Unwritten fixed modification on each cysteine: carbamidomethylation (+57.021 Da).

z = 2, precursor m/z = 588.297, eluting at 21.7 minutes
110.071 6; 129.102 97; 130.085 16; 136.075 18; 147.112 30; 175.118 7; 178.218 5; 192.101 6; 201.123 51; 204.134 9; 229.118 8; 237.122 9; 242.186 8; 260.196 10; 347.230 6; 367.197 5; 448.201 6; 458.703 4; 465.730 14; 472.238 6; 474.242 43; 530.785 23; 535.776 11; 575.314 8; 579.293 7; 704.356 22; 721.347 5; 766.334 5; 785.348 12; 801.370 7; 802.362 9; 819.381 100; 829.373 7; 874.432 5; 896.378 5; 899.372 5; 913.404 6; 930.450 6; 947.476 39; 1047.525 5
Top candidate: DLKDENNSLK, near certain, 99%
Modifications: none | Calculated mass: 1174.5830 Da | Backbone bonds with an ion: 8 of 9 | Organism: Flavobacterium johnsoniae | Observed mass: 1174.579 Da
Peaks accounted for: 147.112: y1, 260.196: y2, 347.230: y3, 575.314: y5, 704.356: y6, 819.381: y7, 947.476: y8, 474.242: y8²⁺, 530.785: y9²⁺, 229.118: b2, 472.238: b4, 829.373: b7, 458.703: b8²⁺, 129.102: y1-H2O, 130.085: y1-NH3, 242.186: y2-H2O, 801.370: y7-H2O, 802.362: y7-NH3, 930.450: y8-NH3, 465.730: y8-NH3²⁺, 899.372: b8-NH3, 201.123: a2, 579.293: prec-H2O²⁺

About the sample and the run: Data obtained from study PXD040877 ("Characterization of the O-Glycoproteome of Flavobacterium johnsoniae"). organism=Flavobacterium johnsoniae UW101. Sample conditions: strain: UW101; extract: SDS-PAGE gel bands, trypsin digest. enzyme=trypsin. Instrument for these spectra: Orbitrap Fusion Lumos.